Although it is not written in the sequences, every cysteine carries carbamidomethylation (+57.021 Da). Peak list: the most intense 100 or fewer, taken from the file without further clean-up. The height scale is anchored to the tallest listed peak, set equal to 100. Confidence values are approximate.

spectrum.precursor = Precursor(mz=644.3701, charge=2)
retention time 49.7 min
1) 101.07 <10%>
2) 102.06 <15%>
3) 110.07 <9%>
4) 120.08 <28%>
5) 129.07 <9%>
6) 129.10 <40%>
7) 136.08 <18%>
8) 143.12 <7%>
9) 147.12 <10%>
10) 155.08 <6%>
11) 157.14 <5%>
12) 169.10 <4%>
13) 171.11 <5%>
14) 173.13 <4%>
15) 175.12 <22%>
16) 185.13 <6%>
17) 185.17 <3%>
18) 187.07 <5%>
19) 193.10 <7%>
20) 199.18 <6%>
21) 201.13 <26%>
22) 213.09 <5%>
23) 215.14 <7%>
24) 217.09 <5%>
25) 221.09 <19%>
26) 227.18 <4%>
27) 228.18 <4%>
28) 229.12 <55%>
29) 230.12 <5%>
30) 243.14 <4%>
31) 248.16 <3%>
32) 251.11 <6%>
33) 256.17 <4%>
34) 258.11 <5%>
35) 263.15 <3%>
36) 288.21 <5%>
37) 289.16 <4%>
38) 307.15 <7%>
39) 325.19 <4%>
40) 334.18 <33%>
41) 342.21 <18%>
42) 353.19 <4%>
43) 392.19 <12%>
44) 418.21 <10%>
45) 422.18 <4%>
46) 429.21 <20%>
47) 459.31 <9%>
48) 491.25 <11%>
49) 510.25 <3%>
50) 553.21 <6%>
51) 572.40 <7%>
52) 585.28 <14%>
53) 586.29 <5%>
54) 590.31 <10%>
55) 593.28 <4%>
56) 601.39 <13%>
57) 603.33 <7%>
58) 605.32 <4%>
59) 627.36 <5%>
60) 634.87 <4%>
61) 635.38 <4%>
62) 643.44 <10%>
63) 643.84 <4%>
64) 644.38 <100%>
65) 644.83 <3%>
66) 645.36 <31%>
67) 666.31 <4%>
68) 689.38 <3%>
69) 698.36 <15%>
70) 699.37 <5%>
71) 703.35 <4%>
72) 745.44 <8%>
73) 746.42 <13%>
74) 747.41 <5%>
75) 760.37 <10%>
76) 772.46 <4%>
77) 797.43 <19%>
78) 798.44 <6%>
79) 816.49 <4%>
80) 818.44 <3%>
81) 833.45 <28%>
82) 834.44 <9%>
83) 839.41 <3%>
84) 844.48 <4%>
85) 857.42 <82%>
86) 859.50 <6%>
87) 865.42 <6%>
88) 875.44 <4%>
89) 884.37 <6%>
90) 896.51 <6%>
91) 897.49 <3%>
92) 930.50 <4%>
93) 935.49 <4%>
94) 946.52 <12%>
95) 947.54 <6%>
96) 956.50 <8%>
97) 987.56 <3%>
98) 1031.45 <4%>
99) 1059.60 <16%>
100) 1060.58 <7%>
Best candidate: VELLSGVVDQTK - 99%
Modified residues: none; Elemental formula: C56H98N14O20; Theoretical neutral mass: 1286.7082 Da; Mass error: +13.6 ppm; Share of listed intensity explained: 25%; Bond coverage: 9 of 11; Source protein: Electrogenic aspartate/glutamate antiporter SLC25A13, mitochondrial (SLC25A13, Q9UJS0); Residues: 58-69; Neutral mass: 1286.726 Da; Termini: one end was not made by the enzyme
Explained peaks: 147.12 y1; 248.16 y2; 491.25 y4; 590.31 y5; 689.38 y6; 746.42 y7; 833.45 y8; 946.52 y9; 229.12 b2; 342.21 b3; 129.10 y1-H2O; 201.13 a2; 256.17 int. GVV; 101.07 imm(Q); 102.06 imm(E); 230.12 b2 isotope; 834.44 y8 isotope

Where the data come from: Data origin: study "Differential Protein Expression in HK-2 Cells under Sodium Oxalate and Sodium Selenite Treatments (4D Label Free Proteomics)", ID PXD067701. The sample comes from Homo sapiens. Experimental condition: strain: HK-2; material: cells. Proteolytic enzyme: trypsin. The fragmentation method was HCD, and the measurements were made on Q Exactive.